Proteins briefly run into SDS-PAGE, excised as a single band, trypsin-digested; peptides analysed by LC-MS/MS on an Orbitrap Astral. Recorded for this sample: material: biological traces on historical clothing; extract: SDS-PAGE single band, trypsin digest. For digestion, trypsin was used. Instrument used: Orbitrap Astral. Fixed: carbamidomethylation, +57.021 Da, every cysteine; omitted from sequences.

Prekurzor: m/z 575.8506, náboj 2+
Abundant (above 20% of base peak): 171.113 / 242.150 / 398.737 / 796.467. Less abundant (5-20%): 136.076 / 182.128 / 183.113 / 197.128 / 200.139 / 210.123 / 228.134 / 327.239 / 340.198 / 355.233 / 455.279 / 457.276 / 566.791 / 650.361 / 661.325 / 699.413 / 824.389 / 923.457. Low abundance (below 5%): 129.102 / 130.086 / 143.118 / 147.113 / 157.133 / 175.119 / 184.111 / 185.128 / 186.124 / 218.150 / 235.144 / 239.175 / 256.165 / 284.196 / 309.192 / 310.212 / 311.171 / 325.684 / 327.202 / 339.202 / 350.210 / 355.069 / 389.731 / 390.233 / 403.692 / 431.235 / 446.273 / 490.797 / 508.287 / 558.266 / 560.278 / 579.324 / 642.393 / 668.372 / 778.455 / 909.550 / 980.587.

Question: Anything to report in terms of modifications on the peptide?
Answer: None to report.

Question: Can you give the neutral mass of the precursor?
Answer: Result 1149.687 Da; calc: (m/z − 1.00728) × 2.

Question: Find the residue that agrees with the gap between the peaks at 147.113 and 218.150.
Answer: The two peaks differ by 71.037; this matches alanine (A), residue mass 71.037.

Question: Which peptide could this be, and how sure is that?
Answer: VAALPGGKPAAAK, probability 99%

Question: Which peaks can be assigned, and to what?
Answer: 129.102 (y1-H2O), 130.086 (y1-NH3), 143.118 (a2), 147.113 (y1), 157.133 (internal-AL-CO), 171.113 (b2), 185.128 (internal-AL), 186.124 (internal-GK), 200.139 (y2-H2O), 218.150 (y2), 242.150 (b3), 256.165 (internal-AAL), 311.171 (internal-PAAA), 327.239 (a4), 339.202 (b8-NH3²⁺), 340.198 (internal-PGGK), 350.210 (y8²⁺), 355.233 (b4), 398.737 (y9²⁺), 455.279 (y10²⁺), 457.276 (y5), 490.797 (y11²⁺), 508.287 (internal-PGGKPA), 642.393 (y7), 699.413 (y8), 796.467 (y9), 909.550 (y10), 980.587 (y11)

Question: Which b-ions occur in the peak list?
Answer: b2, b3 and b4.